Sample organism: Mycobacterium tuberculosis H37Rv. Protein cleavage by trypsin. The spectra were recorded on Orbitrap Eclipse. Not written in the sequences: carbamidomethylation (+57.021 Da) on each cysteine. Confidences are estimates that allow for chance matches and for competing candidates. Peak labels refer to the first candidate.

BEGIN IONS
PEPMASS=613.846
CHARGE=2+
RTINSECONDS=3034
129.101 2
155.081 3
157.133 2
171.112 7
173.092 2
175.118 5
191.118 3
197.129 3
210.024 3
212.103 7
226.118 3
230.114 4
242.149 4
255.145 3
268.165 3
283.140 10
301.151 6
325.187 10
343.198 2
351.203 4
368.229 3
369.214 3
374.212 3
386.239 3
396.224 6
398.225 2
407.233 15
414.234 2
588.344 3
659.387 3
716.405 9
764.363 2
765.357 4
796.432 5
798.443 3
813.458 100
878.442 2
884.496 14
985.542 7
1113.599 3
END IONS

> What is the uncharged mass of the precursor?
That works out to 1225.677 Da: (m/z − 1.00728) × 2.

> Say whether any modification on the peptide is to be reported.
No, none to report.

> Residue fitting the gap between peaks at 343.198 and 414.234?
The spacing comes out at 71.036. That corresponds to alanine (A), residue mass 71.037.

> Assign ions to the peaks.
m/z 175.118: y1
m/z 374.212: y3
m/z 588.344: y5
m/z 659.387: y6
m/z 716.405: y7
m/z 813.458: y8
m/z 407.233: y8++
m/z 884.496: y9
m/z 985.542: y10
m/z 1113.599: y12
m/z 171.112: b2
m/z 242.149: b3
m/z 343.198: b4
m/z 414.234: b5
m/z 796.432: y8-NH3
m/z 398.225: y8-H2O++
m/z 325.187: b4-H2O
m/z 396.224: b5-H2O
m/z 386.239: a5
m/z 155.081: int(PG)
m/z 173.092: int(AT)
m/z 212.103: int(GAT-H2O)
m/z 226.118: int(APG)
m/z 230.114: int(GAT)
m/z 301.151: int(GATA)

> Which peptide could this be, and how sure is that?
LGATAPGATLAQR (99%)

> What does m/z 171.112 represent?
At m/z 171.112: b2, corresponding to the first 2 residues (LG), charge 1+.

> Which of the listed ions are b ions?
b2, b3, b4 and b5.

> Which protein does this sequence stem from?
FHA domain-containing protein (Rv3863, P96214), residues 329 to 341.

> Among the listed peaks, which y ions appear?
y1, y3, y5, y6, y7, y8, y9, y10 and y12.